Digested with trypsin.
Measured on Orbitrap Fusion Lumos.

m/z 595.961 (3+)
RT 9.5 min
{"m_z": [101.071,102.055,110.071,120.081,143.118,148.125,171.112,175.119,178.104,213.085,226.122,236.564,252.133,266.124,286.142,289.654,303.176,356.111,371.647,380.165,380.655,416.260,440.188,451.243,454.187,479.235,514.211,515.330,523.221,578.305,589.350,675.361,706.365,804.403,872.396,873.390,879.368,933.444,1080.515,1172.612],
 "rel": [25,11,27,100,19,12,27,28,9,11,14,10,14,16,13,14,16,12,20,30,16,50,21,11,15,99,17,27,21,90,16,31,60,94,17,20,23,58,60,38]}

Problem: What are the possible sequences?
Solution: HQNVVQFEEC[+57.0215]VLQR
Certainty: 99%

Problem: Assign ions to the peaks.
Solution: 175.119 -> y1; 303.176 -> y2; 416.260 -> y3; 515.330 -> y4; 675.361 -> y5; 804.403 -> y6; 933.444 -> y7; 1080.515 -> y8; 266.124 -> b2; 380.165 -> b3; 479.235 -> b4; 578.305 -> b5; 289.654 -> b5++; 706.365 -> b6; 451.243 -> a4; 101.071 -> imm. Q; 102.055 -> imm. E; 110.071 -> imm. H; 120.081 -> imm. F